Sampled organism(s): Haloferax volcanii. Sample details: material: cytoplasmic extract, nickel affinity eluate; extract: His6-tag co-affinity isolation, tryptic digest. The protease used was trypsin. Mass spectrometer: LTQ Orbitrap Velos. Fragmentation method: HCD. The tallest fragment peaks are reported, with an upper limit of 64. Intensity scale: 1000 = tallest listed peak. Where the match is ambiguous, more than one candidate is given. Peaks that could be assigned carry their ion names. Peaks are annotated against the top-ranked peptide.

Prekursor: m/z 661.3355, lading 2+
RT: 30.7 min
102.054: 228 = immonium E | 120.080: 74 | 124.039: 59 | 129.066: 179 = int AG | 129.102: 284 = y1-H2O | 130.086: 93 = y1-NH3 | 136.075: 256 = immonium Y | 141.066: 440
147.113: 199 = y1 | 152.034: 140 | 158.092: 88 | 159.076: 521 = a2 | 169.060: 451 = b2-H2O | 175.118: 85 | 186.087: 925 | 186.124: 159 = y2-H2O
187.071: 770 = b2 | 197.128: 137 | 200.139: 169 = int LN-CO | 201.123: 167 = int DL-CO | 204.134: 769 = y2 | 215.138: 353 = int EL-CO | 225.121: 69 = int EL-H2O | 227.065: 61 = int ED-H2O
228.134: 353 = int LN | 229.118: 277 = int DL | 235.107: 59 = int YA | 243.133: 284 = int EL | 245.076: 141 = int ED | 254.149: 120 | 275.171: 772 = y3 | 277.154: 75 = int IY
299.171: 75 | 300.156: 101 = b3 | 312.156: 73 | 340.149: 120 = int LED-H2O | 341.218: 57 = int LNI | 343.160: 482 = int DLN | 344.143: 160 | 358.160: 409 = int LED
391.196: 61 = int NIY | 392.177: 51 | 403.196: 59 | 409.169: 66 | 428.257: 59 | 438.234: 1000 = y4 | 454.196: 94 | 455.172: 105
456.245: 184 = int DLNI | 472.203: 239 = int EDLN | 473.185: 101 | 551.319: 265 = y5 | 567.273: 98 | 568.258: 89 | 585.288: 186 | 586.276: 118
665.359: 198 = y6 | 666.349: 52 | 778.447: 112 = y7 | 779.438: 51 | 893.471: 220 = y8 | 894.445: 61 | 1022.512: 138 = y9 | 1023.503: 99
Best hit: GELEDLNIYAGK (prob. 0.99)
Modified residues: none | Calculated monoisotopic mass: 1320.6561 Da | Share of listed intensity explained: 74% | Backbone bonds with an ion: 10 of 11 | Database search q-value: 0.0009 | Neutral mass: 1320.656 Da | Order taken from the database: G1-E2